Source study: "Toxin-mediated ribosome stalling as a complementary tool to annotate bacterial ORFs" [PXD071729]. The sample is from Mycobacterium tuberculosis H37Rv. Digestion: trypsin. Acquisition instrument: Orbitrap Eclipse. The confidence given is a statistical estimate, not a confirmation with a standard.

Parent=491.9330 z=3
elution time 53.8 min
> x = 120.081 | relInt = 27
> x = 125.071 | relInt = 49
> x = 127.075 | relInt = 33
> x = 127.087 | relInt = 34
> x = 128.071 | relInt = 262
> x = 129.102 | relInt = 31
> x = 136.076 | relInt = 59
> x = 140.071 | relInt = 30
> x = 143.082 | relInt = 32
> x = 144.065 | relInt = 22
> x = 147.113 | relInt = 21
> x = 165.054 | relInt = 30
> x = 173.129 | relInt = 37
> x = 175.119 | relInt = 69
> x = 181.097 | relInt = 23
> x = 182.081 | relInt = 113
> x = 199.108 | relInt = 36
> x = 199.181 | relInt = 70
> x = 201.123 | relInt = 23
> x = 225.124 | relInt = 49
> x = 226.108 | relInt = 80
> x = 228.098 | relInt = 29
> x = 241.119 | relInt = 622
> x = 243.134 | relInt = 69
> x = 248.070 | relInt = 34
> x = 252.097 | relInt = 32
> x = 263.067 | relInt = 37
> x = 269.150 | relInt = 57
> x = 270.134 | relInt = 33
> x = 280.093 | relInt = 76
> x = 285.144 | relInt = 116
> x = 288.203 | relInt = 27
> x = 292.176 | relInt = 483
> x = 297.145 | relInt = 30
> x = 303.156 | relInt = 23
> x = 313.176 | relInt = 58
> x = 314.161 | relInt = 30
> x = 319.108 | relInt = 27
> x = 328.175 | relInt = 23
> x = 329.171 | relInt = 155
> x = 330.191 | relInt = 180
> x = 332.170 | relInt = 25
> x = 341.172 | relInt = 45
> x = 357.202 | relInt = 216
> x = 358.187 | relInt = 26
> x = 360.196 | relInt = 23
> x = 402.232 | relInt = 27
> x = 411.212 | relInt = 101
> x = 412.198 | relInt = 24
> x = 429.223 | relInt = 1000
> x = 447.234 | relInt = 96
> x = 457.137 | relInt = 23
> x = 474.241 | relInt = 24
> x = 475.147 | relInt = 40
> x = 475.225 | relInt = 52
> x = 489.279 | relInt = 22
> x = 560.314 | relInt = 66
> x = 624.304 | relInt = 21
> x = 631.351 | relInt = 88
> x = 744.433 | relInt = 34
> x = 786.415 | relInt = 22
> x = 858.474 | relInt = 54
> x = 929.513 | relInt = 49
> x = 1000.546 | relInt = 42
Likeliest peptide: ILSC[Carbamidomethyl]AANLAAEGKR, probability 0.90
Formula: C61H108N20O20S; Calculated mass: 1472.7769 Da; Precursor mass error: +0.2 ppm; Bonds covered: 9 of 13; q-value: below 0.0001; From protein: Protein PhoH2 (phoH2, O53443); Protein positions: 107-120; Protein's organism: Mycobacterium tuberculosis; Precursor neutral mass: 1472.777 Da; Order taken from the database: S3-C4, E11-K13
Peak labels: y_1 = 175.119; a_2 = 199.181; b_4 = 474.241; y_4 = 489.279; y_5 = 560.314; y_12(2+) = 624.304; y_6 = 631.351; y_7 = 744.433; y_8 = 858.474; y_9 = 929.513; y_10 = 1000.546